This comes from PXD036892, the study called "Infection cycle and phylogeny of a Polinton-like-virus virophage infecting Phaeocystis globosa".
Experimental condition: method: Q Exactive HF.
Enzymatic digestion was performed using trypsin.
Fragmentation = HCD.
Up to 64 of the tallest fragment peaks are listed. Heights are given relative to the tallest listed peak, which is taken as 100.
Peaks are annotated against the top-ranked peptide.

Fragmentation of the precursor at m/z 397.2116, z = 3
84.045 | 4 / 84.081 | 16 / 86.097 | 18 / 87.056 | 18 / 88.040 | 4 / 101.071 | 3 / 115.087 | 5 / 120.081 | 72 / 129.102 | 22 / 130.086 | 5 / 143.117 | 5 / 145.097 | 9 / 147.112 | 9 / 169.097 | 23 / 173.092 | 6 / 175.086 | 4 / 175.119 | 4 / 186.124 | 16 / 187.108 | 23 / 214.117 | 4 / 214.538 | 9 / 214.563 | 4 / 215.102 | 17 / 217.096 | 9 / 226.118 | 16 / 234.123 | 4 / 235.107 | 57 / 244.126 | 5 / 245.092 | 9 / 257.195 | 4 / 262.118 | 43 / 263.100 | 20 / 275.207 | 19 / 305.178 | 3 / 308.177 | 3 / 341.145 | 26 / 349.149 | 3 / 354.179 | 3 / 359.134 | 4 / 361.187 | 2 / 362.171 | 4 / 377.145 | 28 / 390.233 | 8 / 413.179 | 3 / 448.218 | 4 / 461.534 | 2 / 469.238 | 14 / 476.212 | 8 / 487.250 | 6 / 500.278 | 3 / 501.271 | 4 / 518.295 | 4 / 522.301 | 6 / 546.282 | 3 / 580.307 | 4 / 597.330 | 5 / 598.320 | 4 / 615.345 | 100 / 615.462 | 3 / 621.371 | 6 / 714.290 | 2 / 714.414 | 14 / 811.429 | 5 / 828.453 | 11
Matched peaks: 147.112 (y_1); 275.207 (y_2); 390.233 (y_3); 518.295 (y_4); 615.345 (y_5); 308.177 (y_5(2+)); 714.414 (y_6); 828.453 (y_7); 215.102 (b_2); 362.171 (b_3); 476.212 (b_4); 129.102 (y_1-H2O); 130.086 (y_1-NH3); 257.195 (y_2-H2O); 500.278 (y_4-H2O); 501.271 (y_4-NH3); 597.330 (y_5-H2O); 598.320 (y_5-NH3); 811.429 (y_7-NH3); 187.108 (a_2); 448.218 (a_4); 186.124 (int NV-CO); 214.117 (int NV); 226.118 (int PQ); 234.123 (int FN-CO); 235.107 (int DF-CO); 244.126 (int DK); 262.118 (int FN); 263.100 (int DF); 341.145 (int PQD); 361.187 (int FNV); 377.145 (int DFN); 469.238 (int PQDK); 84.045 (Q-NH3 immonium); 84.081 (K-NH3 immonium); 87.056 (N immonium); 88.040 (D immonium); 101.071 (Q immonium); 120.081 (F immonium)
Proposed peptides:
#1 VDFNVPQDKK, 99%
PTMs: none | Monoisotopic mass: 1188.6139 Da | Precursor error: -0.8 ppm | Backbone bonds with an ion: 8 of 9 | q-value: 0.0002 | Order taken from the database: V1-D2